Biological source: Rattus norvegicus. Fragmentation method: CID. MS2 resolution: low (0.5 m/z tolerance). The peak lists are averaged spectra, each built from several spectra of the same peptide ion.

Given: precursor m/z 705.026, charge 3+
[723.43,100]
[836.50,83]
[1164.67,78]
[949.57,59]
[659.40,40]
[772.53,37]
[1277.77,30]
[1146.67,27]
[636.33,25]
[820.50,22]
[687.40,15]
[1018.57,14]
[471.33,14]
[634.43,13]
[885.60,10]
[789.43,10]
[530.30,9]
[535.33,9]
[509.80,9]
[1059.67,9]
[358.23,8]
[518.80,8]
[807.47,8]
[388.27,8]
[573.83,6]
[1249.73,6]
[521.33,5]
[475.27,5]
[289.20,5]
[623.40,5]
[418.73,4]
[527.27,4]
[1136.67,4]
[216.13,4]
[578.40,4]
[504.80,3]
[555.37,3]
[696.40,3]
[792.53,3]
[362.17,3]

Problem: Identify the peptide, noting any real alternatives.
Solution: LPFIYGEESQIISTM[Oxidation]VNR, 99%

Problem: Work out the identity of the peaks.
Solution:
289.20: y2+
358.23: b3+
362.17: y6++
388.27: y3+
418.73: y7++
471.33: b4+
509.80: b9-H2O++
518.80: b9++
530.30: y9-H2O++
535.33: y4+
634.43: b5+
636.33: y5+
723.43: y6+
792.53: a7+
820.50: b7+
836.50: y7+
949.57: y8+ or b8+
1018.57: b9-H2O+
1059.67: y9-H2O+
1146.67: y10-H2O+ or b10-H2O+
1164.67: y10+ or b10+
1277.77: b11+

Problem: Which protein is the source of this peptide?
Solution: NADPH-dependent 3-keto-steroid reductase Hsd3b5 (Hsd3b5, P27364), residues 187 to 204.

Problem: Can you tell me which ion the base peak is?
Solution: The peak at m/z 723.43 is the ion y6+, which here means the last 6 residues (STMVNR), charge 1+.

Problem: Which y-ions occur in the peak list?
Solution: y2, y3, y4, y5, y6 and y7.